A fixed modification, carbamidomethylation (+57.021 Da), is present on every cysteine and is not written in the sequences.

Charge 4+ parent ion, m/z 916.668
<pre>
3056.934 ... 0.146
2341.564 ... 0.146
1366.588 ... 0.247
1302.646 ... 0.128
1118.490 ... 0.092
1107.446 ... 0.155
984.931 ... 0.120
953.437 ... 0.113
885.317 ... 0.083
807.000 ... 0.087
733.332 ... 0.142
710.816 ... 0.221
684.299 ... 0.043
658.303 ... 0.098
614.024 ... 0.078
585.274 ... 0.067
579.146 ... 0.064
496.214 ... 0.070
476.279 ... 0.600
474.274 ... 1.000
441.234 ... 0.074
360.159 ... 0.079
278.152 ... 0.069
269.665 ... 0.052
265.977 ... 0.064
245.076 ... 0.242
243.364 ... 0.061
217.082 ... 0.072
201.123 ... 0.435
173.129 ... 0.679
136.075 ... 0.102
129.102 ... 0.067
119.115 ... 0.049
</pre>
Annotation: 136.075 [immonium Y], 173.129 [a2], 201.123 [b2], 496.214 [y8^2], 658.303 [y5], 710.816 [b12^2], 733.332 [y12^2], 1366.588 [y11]
Best hit: SLLDEAQDRYNDYIGAM[Oxidation]NLVLFDDAM[Oxidation]SHVCR
Match confidence: 60%
Other possibilities: -

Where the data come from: The sample was obtained from Drosophila melanogaster. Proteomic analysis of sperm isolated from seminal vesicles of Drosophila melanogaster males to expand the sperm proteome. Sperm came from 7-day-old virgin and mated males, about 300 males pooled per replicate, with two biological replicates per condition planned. The sample: strain: w1118; material: sperm from seminal vesicles; time: 7 days old; medium: cornmeal medium. Proteins were proteolysed with trypsin. What were the spectra measured on? Q Exactive.